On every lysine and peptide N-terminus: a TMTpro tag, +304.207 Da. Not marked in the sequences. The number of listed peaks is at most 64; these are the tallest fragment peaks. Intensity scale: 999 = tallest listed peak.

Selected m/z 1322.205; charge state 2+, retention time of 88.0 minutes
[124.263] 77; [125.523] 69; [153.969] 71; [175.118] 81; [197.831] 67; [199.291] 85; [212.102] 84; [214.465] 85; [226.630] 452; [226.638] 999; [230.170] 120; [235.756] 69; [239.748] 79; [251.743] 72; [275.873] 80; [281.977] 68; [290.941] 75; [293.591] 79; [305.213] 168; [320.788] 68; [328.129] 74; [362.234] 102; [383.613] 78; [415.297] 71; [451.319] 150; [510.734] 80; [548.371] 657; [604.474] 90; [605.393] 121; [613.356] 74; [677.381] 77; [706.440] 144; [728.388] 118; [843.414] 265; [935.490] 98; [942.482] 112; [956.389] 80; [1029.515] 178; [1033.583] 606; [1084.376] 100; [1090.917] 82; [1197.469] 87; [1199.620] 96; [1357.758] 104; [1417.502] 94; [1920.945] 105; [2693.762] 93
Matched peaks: 451.32 (y_1 +K) | 548.37 (y_2 +P) | 706.44 (y_4 +GT) | 1033.58 (y_7 +PET) | 1357.76 (y_10 +PNI) | 362.23 (b_1 +G) | 613.36 (b_4 +PPG) | 728.39 (b_5 +D) | 843.41 (b_6 +D) | 942.48 (b_7 +V) | 1029.52 (b_8 +S) | 1199.62 (b_10 +VA) | 1920.95 (b_17-NH3) | 305.21 (intact tag)
Rank 1: GPPGDDVSVASPNIPETGTPK (0.98)
Mods: only the fixed ones
Share of listed intensity explained: 42%
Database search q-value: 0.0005
From protein: HBS1-like protein (Hbs1l, Q69ZS7)
Protein's organism: Mus musculus
Precursor neutral mass: 2642.395 Da
Order taken from the database: P2-G4, V9-A10, P12-I14, P15-T17, G18-T19

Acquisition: Source organism: Mus musculus. The study examines age-related changes in protein solubility (the insoluble proteome) in mouse tibialis anterior muscle. Soluble and insoluble tissue fractions from mice of different ages were labelled with 18-plex TMT, pooled, and fractionated before LC-MS/MS. The protease here was trypsin. The instrument in this experiment was Orbitrap Exploris 480; ions were fragmented by HCD.